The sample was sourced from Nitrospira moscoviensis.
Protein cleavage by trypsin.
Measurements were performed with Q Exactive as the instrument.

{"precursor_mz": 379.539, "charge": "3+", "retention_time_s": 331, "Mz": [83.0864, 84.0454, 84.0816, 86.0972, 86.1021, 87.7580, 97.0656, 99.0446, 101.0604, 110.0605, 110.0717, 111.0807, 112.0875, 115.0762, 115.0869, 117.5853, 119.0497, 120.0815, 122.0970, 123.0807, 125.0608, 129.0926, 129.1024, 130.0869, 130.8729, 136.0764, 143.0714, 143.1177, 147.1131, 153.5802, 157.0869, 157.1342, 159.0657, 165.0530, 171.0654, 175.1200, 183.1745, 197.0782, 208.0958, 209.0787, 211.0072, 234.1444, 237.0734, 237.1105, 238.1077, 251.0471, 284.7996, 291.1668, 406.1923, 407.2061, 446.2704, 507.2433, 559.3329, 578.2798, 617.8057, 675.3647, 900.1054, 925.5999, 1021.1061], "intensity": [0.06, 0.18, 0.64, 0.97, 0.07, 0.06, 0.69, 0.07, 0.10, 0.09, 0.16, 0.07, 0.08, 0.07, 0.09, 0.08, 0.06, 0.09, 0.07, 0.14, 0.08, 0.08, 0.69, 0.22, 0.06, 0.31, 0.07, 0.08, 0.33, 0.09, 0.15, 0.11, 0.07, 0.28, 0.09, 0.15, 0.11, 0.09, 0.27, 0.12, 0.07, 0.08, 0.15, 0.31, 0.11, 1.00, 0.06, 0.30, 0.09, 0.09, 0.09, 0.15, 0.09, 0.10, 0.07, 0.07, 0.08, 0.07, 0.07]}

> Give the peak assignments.
84.0816: K-NH3 immonium; 86.0972: L/I immonium; 129.1024: y1-H2O; 130.0869: y1-NH3; 147.1131: y1; 234.1444: y2; 291.1668: y3; 406.1923: y4; 507.2433: y5; 559.3329: b5; 578.2798: y6

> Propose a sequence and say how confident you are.
M[Oxidation]KVLAATDGSK 0.99

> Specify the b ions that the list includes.
b5.

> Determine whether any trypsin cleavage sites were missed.
1, on the C-terminal side of K2.